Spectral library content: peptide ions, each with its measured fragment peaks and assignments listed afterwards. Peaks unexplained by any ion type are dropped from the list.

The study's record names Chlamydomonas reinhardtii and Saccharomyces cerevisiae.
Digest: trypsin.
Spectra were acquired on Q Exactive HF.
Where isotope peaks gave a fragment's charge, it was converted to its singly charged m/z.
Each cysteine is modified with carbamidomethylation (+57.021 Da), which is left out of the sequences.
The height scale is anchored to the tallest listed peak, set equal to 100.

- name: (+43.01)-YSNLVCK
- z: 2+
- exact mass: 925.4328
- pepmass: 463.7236
72.08 [19] Imm-V, 84.08 [16] Imm-K-NH3, 86.10 [46] Imm-L/I,
129.10 [28] y1-H2O, 130.09 [12] y1-NH3, 136.08 [100] Imm-Y,
147.11 [22] y1, 179.08 [52] a1, 202.08 [6] internal SN,
207.08 [13] b1, 307.14 [40] y2, 315.17 [10] internal SNL,
406.21 [16] y3, 633.34 [6] y5, 720.37 [14] y6
//
Posterior probability: 0.90

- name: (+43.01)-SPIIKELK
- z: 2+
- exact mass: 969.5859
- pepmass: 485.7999
70.07 [30] Imm-P, 84.08 [19] Imm-K-NH3, 86.10 [100] Imm-L/I,
129.10 [35] y1-H2O, 130.09 [12] y1-NH3, 147.11 [21] y1,
183.15 [20] internal PI-CO, 210.09 [5] b2-H2O, 211.14 [9] internal PI,
242.19 [5] y2-H2O, 260.20 [25] y2, 517.34 [10] y4,
630.42 [24] y5, 743.50 [11] y6, 840.55 [59] y7
//
Posterior probability: 0.90